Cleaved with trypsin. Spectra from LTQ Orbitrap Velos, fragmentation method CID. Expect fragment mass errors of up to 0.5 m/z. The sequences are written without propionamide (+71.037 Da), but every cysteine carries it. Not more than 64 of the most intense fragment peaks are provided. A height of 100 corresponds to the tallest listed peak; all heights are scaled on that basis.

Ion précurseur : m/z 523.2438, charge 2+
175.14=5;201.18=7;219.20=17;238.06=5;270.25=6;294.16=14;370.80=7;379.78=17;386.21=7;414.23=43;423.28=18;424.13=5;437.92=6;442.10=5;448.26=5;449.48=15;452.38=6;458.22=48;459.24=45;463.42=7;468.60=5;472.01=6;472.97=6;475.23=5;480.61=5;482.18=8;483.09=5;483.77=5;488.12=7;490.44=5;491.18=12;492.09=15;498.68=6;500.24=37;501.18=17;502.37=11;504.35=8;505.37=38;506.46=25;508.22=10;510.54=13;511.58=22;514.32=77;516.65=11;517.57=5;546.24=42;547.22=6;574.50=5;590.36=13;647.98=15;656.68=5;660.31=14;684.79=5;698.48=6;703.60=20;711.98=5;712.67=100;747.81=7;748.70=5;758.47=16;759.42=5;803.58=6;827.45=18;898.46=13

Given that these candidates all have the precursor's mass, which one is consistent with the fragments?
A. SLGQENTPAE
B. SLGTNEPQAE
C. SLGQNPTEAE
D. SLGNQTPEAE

C; SLGQNPTEAE. A count of matched b and y ions gives 6 for A, 5 for B, 10 for C and 7 for D.

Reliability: very strong
Peak identities: b2 = 201.18 | y2 = 219.20 | b4 = 386.21 | b5-H2O = 482.18 | b5 = 500.24 | parent-H2O^2+ = 514.32 | y5 = 546.24 | y5 iso1 = 547.22 | y6 = 660.31 | b7 = 698.48 | b8 = 827.45 | b9 = 898.46